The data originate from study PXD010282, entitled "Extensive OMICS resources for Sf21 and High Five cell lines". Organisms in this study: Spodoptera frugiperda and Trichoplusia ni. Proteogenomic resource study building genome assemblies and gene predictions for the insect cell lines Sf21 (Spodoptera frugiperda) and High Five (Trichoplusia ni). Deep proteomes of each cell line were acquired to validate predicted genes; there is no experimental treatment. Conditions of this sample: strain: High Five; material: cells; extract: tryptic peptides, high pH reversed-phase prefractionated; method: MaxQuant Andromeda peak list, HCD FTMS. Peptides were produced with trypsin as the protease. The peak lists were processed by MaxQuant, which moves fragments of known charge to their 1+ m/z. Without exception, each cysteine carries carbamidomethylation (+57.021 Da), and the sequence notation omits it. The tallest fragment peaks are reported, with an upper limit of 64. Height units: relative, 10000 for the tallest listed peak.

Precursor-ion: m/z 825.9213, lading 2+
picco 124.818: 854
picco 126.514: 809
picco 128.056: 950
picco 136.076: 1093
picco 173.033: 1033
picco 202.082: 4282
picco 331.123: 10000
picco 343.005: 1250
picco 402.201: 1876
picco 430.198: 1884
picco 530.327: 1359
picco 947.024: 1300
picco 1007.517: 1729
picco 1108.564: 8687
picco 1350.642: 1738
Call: SNEVITSDINNFVAK 90%
Mods: none; Formula: C71H115N19O26; Calculated monoisotopic mass: 1649.8261 Da; Intensity explained: 73%; Backbone bonds with an ion: 5 of 14; Source protein: IkappaB kinase (LOC113503695, A0A7E5WLC5); Residues: 563-577
Annotation: b2 at 202.082 | b3 at 331.123 | a4 at 402.201 | b4 at 430.198 | y9 at 1007.517 | y10 at 1108.564